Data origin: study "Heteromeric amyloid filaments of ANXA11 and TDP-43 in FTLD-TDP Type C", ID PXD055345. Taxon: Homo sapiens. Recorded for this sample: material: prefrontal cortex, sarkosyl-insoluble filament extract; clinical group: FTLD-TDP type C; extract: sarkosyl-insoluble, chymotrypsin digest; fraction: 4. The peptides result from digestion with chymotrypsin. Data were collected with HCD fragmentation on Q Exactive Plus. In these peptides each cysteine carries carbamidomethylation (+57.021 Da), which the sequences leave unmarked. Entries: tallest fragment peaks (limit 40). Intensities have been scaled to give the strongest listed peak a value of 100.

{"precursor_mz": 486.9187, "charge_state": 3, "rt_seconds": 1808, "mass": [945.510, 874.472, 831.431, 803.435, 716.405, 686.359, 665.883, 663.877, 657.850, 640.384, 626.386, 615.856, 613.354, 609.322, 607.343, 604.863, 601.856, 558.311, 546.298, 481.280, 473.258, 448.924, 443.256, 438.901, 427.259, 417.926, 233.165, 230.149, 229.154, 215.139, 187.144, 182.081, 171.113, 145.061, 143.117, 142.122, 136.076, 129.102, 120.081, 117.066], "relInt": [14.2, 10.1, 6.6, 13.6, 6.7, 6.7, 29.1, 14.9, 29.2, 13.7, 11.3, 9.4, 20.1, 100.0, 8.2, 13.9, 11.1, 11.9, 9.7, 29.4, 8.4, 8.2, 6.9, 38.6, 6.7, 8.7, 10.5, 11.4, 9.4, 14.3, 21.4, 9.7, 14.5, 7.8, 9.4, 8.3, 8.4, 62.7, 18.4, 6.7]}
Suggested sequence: SGPPSRGSPVRQSF
Estimated probability: 60%
Not ruled out: nothing close
Measured neutral mass: 1457.734 Da
Ions assigned: y11++ = 609.322; y12++ +P = 657.850; y12+++ = 438.901; y13++ +G = 686.359; b2 +SG = 145.061; a2 = 117.066; immonium F = 120.081